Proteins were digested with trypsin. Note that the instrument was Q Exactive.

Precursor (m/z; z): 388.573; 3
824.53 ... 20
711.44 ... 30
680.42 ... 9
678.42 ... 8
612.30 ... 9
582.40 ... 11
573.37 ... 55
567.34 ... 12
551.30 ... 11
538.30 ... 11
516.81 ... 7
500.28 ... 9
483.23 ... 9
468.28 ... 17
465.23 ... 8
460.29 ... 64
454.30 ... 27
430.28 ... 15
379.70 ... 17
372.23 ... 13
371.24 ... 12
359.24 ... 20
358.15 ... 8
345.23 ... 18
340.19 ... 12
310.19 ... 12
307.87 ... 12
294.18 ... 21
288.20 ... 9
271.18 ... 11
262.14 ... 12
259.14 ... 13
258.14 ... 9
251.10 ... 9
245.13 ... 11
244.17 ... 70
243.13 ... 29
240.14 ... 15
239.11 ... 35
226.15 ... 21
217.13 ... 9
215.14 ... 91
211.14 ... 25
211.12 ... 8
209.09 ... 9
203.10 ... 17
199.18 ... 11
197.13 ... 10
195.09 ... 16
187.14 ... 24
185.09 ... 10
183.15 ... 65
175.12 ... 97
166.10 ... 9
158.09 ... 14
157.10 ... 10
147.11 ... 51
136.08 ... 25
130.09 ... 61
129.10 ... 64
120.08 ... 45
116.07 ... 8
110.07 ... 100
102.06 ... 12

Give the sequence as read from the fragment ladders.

With m/z 388.573 and charge 3+, the precursor has a neutral mass of 1162.697 Da.

Starting from water plus a proton (19.018), the y series reads from the C-terminus:
y1 147.11: +128.09 = K
y2 244.17: +97.06 = P
y4 454.30: +210.13 = a mass that would fit L/I + P
y5 582.40: +128.10 = K
y6 711.44: +129.04 = E
y7 824.53: +113.09 = L/I
Last y ion to MH+: 339.17 = unidentified residues

From a start of one proton (1.007), the b ions read from the N-terminal end:
b2 243.13: +242.12 = a mass that would fit E + L/I, or K + N
b3 340.19: +97.06 = P

What the steps support is <gap 242.12>PLEK<gap 210.13>PK; they leave the rest open. Mass does not tell L from I, so L stands for either.

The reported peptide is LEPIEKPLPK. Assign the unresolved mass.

242.12: LE, 242.127 by calculation
210.13: PL, 210.137 by calculation
Whole peptide: calculated 1162.696 Da, measured 1162.697.

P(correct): 99%
Fragment annotation: 215.14: a2; 244.17: y2; 129.10: y1-18; 130.09: y1-17; 147.11: y1; 711.44: y6; 243.13: b2; 454.30: y4; 226.15: y2-18; 824.53: y7; 468.28: PIEK internal; 340.19: b3; 102.06: Imm-E; 307.87: y8(3+); 582.40: y5; 678.42: PIEKPL internal; 516.81: y9-18(2+)